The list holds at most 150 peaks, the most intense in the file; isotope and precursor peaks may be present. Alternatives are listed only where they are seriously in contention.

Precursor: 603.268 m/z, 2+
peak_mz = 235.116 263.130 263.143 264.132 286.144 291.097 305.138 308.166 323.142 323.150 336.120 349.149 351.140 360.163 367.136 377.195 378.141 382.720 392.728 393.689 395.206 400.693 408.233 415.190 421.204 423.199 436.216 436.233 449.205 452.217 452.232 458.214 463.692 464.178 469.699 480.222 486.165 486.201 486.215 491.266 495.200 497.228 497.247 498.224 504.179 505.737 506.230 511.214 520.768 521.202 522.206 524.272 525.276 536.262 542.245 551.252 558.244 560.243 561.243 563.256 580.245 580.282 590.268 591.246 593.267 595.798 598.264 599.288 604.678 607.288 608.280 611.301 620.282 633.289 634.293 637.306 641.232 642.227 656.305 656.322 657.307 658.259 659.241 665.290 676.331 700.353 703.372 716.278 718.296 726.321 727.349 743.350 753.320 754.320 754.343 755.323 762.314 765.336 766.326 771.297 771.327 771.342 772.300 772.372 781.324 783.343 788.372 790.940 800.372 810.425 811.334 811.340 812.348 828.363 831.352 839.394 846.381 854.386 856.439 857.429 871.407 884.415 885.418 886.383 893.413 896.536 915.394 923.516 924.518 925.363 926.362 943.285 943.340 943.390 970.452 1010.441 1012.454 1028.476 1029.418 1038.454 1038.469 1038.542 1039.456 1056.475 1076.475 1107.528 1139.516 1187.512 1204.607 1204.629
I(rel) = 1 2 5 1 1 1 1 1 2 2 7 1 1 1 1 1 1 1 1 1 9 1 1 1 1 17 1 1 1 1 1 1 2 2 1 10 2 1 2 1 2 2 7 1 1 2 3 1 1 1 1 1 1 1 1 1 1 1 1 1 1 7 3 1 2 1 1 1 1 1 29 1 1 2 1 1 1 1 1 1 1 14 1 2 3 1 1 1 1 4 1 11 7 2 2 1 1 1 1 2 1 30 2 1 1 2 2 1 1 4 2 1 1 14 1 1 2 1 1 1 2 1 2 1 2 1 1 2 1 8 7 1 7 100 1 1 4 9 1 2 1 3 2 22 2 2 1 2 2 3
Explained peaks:
ion	m/z
y2+	263.143
y5+	598.264
y6+	726.321
y7+	783.343
b3+	286.144
b4+	423.199
b5+	480.222
b6+	608.280
b7+	771.342
b8+	828.363
b9+	943.390
b10+	1056.475
y3-H2O+	360.163
y5-H2O+	580.245
y7-H2O+	765.336
b6-H2O+	590.268
b6-NH3+	591.246
b8-NH3+	811.334
b9-NH3++	463.692
b10-H2O+	1038.454
b10-NH3+	1039.456
a4+	395.206
a6+	580.282
a7+	743.350
a8+	800.372
a9+	915.394
a10+	1028.476
YGD internal	336.120
GQY internal	349.149
IHGQ internal	436.233
YGDL internal	449.205
QYGD internal	464.178
Proposed peptide: GDIHGQYGDLM
Probability: 99%
Mods: none | Chemical formula: C51H76N14O18S | Calculated mass: 1204.5183 Da | Bonds covered: 8 of 10 | Observed mass: 1204.521 Da | Stretches of unproven order: G1-I3

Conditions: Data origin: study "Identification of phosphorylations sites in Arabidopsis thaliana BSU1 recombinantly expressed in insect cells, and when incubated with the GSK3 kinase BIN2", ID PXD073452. Sample species: Arabidopsis thaliana. Recombinant proteins run on SDS-PAGE, Coomassie-stained bands excised and digested with trypsin or chymotrypsin; nano-LC C18 reversed-phase separation with data-dependent MS/MS on a timsTOF Pro (PASEF) or Orbitrap Fusion (HCD, ion trap MS2). Digested with chymotrypsin.